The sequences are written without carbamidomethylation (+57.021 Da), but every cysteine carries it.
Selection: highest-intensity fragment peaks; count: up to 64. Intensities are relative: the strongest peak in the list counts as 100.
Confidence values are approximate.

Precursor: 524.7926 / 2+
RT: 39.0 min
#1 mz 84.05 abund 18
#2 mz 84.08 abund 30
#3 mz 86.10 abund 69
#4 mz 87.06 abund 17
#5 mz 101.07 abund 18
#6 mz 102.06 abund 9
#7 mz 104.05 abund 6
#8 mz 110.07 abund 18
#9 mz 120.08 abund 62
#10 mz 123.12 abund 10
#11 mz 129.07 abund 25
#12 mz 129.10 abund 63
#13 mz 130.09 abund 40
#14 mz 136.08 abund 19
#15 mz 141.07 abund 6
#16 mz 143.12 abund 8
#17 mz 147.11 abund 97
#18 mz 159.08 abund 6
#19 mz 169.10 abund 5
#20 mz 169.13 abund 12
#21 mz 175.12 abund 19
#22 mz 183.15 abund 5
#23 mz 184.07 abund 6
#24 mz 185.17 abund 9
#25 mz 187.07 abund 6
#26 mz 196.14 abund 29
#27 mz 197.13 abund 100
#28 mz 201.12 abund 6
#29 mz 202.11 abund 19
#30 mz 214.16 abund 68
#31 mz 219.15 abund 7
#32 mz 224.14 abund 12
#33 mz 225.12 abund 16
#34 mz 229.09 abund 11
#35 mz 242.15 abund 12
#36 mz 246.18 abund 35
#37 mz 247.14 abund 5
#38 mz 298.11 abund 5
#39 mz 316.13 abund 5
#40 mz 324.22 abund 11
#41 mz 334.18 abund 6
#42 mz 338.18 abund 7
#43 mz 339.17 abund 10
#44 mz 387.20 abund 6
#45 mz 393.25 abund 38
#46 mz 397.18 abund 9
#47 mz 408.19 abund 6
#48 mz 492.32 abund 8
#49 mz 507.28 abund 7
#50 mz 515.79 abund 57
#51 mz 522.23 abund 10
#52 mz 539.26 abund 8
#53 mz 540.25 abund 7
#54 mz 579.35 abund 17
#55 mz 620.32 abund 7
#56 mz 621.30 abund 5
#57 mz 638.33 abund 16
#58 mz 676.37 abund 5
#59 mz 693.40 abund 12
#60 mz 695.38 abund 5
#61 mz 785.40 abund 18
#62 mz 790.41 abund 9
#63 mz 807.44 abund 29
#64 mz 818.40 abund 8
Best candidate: QINNSVFVK
Match confidence: high
PTMs: none
Formula: C47H77N13O14
Mass error: -0.6 ppm
Cleavages seen: 7 of 8
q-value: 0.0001
Measured neutral mass: 1047.571 Da
Order not fixed by the main ion series: Q1-I2
Assignments: {"y1": 147.11, "y2": 246.18, "y3": 393.25, "y4": 492.32, "y5": 579.35, "y6": 693.40, "y7": 807.44, "b2": 242.15, "y1-H2O": 129.10, "y1-NH3": 130.09, "y6-NH3": 676.37, "y7-NH3": 790.41, "b2-H2O": 224.14, "b2-NH3": 225.12, "b3-H2O": 338.18, "b3-NH3": 339.17, "b5-H2O": 539.26, "b5-NH3": 540.25, "b6-H2O": 638.33, "b7-H2O": 785.40, "a1": 101.07, "a2": 214.16, "prec-H2O^2+": 515.79, "internal VF-CO": 219.15, "internal NN": 229.09, "internal VF": 247.14, "internal NNS-H2O": 298.11, "internal NNS": 316.13, "imm(Q-NH3)": 84.05, "imm(K-NH3)": 84.08, "imm(L/I)": 86.10, "imm(N)": 87.06, "imm(F)": 120.08}

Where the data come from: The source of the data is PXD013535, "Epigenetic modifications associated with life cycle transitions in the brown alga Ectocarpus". Sample from Ectocarpus siliculosus. Experimental condition: strain: Ec32; material: histones from isolated nuclei; extract: acid-extracted histones, SDS-PAGE gel band, protease digest. For digestion, trypsin was used. Data were collected with HCD fragmentation on Q Exactive HF-X.